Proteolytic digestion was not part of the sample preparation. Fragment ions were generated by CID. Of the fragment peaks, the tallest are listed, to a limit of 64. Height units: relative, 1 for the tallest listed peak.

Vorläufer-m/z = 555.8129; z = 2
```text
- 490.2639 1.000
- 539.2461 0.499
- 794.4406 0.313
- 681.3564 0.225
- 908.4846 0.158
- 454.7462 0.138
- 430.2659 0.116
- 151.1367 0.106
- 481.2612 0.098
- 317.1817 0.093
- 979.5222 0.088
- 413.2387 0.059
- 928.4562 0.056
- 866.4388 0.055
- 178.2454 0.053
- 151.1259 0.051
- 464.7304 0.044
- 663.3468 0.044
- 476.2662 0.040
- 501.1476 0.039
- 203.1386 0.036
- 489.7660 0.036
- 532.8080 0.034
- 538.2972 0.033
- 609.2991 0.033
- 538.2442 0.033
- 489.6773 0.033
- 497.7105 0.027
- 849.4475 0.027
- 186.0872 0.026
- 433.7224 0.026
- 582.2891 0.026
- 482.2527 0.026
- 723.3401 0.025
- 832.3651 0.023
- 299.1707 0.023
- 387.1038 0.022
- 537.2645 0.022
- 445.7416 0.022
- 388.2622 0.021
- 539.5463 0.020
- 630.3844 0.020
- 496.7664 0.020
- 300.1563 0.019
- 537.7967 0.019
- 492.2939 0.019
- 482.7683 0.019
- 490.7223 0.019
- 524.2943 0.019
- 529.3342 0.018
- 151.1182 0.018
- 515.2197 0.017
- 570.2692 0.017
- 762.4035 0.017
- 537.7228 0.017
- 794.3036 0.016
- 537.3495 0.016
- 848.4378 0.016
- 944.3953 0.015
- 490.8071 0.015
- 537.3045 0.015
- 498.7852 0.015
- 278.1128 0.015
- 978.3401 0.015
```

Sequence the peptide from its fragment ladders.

Charge 2+ and m/z 555.8129 put the neutral mass of the precursor at 1109.611 Da.

y series from the C-terminal end, starting value H2O + H+ (19.018):
y2 203.1386: +184.1208 = a gap that may be A + L/I (this step gives no order)
y3 317.1817: +114.0431 = N
y4 430.2659: +113.0842 = L/I
y5 529.3342: +99.0683 = V
y6 630.3844: +101.0502 = T
What remains between the final y ion and the whole peptide (MH+)? 480.23 = unidentified residues

b series, reading in from the N-terminus, initial value a proton (1.007):
b ion 582.2891: +581.2818 = unidentified residues
b ion 681.3564: +99.0673 = V
b ion 794.4406: +113.0842 = L/I
b ion 908.4846: +114.0440 = N
b ion 979.5222: +71.0376 = A
Gap from the last b ion to MH+ - H2O: 113.09 = L/I

Sequence with mass gaps: [480.23]TVLNAL. Leu and Ile weigh the same, so both are written L.

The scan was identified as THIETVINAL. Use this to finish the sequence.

- THIE: calculated 480.233, observed 480.23
Calculated mass 1109.608 Da; observed 1109.611 Da.

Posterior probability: 0.99
Peak labels:
NA internal	186.0872
y2	203.1386
y3-H2O	299.1707
y3-NH3	300.1563
y3	317.1817
y4-NH3	413.2387
y4	430.2659
b8-H2O++	445.7416
b8++	454.7462
b9-H2O++	481.2612
b9++	490.2639
y5	529.3342
b5	582.2891
y6	630.3844
b6-H2O	663.3468
b6	681.3564
b7	794.4406
b8	908.4846
b9	979.5222